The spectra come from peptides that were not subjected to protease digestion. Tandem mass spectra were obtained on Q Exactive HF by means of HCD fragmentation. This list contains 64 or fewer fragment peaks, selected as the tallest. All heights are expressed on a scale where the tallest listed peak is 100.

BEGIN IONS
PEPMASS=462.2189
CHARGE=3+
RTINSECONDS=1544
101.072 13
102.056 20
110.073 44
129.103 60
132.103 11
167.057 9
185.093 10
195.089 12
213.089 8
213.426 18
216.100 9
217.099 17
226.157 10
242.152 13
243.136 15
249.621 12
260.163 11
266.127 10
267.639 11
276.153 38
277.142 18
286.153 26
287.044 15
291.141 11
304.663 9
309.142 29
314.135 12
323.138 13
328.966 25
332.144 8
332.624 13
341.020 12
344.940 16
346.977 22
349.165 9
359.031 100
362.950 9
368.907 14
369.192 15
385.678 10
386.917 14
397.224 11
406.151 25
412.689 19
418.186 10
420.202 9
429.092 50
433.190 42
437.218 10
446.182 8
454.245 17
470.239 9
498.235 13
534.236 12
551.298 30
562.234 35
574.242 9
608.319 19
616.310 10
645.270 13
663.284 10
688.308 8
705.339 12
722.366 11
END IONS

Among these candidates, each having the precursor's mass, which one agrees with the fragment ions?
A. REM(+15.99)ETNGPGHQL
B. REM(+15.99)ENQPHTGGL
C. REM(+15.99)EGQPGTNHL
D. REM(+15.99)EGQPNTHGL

REM(+15.99)ETNGPGHQL (A). The b and y ions that match come to 15 for A, 5 for B, 5 for C and 5 for D.

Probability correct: 0.99
Annotated peaks: 132.103 -> y1 | 260.163 -> y2 | 397.224 -> y3 | 454.245 -> y4 | 551.298 -> y5 | 276.153 -> y5++ | 608.319 -> y6 | 304.663 -> y6++ | 722.366 -> y7 | 286.153 -> b2 | 433.190 -> b3 | 217.099 -> b3++ | 562.234 -> b4 | 663.284 -> b5 | 332.144 -> b5++ | 242.152 -> y2-H2O | 243.136 -> y2-NH3 | 437.218 -> y4-NH3 | 267.639 -> y5-NH3++ | 705.339 -> y7-NH3 | 369.192 -> b3-CH4SO | 498.235 -> b4-CH4SO | 645.270 -> b5-H2O | 323.138 -> b5-H2O++ | 534.236 -> a4 | 349.165 -> internal GPGH | 420.202 -> internal PGHQ | 101.072 -> Q immonium | 102.056 -> E immonium | 110.073 -> H immonium